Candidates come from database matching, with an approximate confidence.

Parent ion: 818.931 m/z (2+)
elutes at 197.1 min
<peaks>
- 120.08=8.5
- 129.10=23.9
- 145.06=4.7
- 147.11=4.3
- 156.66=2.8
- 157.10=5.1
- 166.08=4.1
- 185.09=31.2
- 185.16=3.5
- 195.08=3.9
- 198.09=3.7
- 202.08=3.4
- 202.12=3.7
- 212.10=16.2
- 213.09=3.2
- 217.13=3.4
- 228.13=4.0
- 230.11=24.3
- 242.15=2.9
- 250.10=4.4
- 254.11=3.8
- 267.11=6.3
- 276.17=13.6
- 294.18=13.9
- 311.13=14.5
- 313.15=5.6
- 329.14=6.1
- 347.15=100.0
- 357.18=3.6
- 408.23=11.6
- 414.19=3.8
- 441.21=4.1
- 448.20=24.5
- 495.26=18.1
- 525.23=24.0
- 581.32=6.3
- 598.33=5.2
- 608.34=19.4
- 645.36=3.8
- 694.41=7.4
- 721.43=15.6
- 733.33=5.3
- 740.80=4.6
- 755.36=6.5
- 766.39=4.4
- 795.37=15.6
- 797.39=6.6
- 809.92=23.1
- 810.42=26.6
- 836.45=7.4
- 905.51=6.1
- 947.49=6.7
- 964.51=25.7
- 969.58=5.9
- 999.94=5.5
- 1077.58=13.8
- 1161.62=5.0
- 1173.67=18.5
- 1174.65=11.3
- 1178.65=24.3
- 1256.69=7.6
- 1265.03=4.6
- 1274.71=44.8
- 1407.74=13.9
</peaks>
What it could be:
* QTTQTIQDILSNFK (high, 99%)
PTMs: none
Calculated mass: 1635.8468 Da
Cleavages seen: 11 of 13
Organism: Homo sapiens
Precursor neutral mass: 1635.847 Da
Identified fragments:
immonium F 120.08
y(1)-H2O 129.10
y(1) 147.11
a(2) 202.12
b(2)-H2O 212.10
b(2)-NH3 213.09
b(2) 230.11
y(2)-H2O 276.17
y(2) 294.18
b(3)-H2O 313.15
int. IQD 357.18
y(3) 408.23
b(4)-H2O 441.21
y(4) 495.26
y(5) 608.34
y(6) 721.43
precursor-H2O 2+ 809.92
precursor-NH3 2+ 810.42
y(7) 836.45
y(8)-NH3 947.49
y(8) 964.51
y(9) 1077.58
y(10)-NH3 1161.62
y(10) 1178.65
y(12) 1407.74

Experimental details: Sample from Homo sapiens. Sample details: strain: K562; treatment: none (nuclear proteome); extract: nuclear extract, FASP digest; method: label-free, SAX fractionation; fraction: SAX pH 6. Peptides were fragmented with HCD.